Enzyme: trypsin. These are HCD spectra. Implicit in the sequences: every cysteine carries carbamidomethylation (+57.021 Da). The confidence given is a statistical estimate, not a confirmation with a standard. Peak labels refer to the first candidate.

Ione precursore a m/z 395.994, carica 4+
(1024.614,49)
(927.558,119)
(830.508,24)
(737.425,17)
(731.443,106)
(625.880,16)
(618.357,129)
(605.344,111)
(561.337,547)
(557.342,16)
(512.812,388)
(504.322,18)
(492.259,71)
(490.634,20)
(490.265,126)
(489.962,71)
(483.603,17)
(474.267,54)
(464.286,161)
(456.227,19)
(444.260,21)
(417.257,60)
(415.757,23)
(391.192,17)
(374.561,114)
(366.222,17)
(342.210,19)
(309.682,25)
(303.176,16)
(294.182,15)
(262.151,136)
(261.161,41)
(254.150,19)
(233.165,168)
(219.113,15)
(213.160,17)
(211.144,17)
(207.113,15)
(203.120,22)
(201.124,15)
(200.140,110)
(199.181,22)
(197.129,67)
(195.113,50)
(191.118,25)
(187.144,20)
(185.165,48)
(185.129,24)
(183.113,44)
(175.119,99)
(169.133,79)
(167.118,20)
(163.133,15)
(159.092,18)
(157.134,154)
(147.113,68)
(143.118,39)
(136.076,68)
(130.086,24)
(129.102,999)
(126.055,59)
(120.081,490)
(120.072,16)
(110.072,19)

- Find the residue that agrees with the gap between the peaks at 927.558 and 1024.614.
  gap=97.056; residue=proline (P); residue mass=97.053

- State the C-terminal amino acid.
  Arginine [R].

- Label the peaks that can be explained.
  y1 +R (175.119) | y2 +S (262.151) | y3 +E (391.192) | y4 +V (490.265) | y5 +K (618.357) | y5²⁺ (309.682) | y6 +I (731.443) | y6²⁺ (366.222) | y7 +V (830.508) | y7²⁺ (415.757) | y8 +P (927.558) | y8²⁺ (464.286) | y9 +P (1024.614) | y9²⁺ (512.812) | y9³⁺ (342.210) | y10²⁺ +P (561.337) | y10³⁺ (374.561) | y11³⁺ +K (417.257) | y13³⁺ +FA (489.962) | b2 +LF (261.161) | b5 +AKP (557.342) | a2 (233.165) | internal-PP-CO (167.118) | internal-PV-CO (169.133) | internal-VI-CO (185.165) | internal-FA-CO (191.118) | internal-PP (195.113) | internal-PV (197.129) | internal-AK (200.140) | internal-VI (213.160) | internal-FA (219.113) | internal-PPV (294.182) | internal-FAKP (444.260) | internal-PPPVI (504.322) | F immonium (120.081)

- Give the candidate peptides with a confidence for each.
  LFAKPPPVIKVESR
Probability correct: 0.99